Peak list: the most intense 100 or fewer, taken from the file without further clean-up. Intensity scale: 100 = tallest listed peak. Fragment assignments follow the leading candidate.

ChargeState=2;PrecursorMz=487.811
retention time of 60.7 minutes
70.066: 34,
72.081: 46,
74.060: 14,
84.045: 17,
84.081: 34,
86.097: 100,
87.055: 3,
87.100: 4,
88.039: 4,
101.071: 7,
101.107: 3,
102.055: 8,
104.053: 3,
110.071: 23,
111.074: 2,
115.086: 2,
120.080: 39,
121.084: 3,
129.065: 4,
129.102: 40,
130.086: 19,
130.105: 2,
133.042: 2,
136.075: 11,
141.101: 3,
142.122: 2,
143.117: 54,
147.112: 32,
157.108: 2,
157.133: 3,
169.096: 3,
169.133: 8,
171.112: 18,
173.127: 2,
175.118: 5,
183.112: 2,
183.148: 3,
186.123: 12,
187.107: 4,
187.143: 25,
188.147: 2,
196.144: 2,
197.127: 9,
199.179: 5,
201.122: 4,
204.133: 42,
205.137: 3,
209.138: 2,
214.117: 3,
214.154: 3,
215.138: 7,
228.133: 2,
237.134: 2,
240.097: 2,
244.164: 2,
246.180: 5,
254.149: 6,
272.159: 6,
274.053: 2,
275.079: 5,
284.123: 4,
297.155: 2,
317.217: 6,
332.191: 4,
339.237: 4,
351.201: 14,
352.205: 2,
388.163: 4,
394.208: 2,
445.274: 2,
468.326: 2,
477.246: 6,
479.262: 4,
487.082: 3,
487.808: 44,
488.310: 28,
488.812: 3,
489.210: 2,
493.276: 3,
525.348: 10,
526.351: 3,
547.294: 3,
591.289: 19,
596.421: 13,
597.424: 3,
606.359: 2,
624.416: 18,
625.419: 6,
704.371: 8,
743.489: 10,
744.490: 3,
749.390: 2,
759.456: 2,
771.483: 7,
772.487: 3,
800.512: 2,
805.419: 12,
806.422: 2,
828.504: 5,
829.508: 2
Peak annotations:
| m/z | ion |
|---|---|
| 72.081 | immonium V |
| 84.081 | immonium K-NH3 |
| 86.097 | immonium L/I |
| 87.100 | immonium L/I 13C |
| 101.107 | immonium K |
| 120.080 | immonium F |
| 121.084 | immonium F 13C |
| 129.102 | y1-H2O |
| 130.086 | y1-NH3 |
| 130.105 | y1-H2O 13C |
| 147.112 | y1 |
| 186.123 | y2-H2O |
| 187.107 | y2-NH3 |
| 204.133 | y2 |
| 205.137 | y2 13C |
| 254.149 | y5++ |
| 351.201 | y3 |
| 352.205 | y3 13C |
| 468.326 | b4 |
| 487.808 | prec++ |
| 488.310 | prec++ 13C |
| 488.812 | prec++ 13C2 |
| 525.348 | b5 |
| 526.351 | b5 13C |
| 596.421 | a6 |
| 597.424 | a6 13C |
| 606.359 | y6 |
| 624.416 | b6 |
| 625.419 | b6 13C |
| 743.489 | a7 |
| 744.490 | a7 13C |
| 771.483 | b7 |
| 772.487 | b7 13C |
| 800.512 | a8 |
| 828.504 | b8 |
| 829.508 | b8 13C |
Peptide candidates: {"RVLVGVFGK": "firm, 99%"}
PTMs: none; Monoisotopic mass: 973.6073 Da; Matched intensity: 58%; From protein: Nuclear GTPase SLIP-GC-like (LOC115575308, A0A671Y207); Protein positions: 174-182; Order not shown by the fragments: R1-L3

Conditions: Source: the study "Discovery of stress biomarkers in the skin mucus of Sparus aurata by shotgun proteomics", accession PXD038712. Source organism: Sparus aurata. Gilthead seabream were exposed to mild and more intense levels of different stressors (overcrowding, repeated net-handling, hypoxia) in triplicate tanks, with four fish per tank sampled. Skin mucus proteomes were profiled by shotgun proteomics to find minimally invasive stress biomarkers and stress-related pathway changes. Sample conditions: material: skin mucus; treatment: hypoxia. Proteolytic enzyme: trypsin. The peptides were measured on Q Exactive.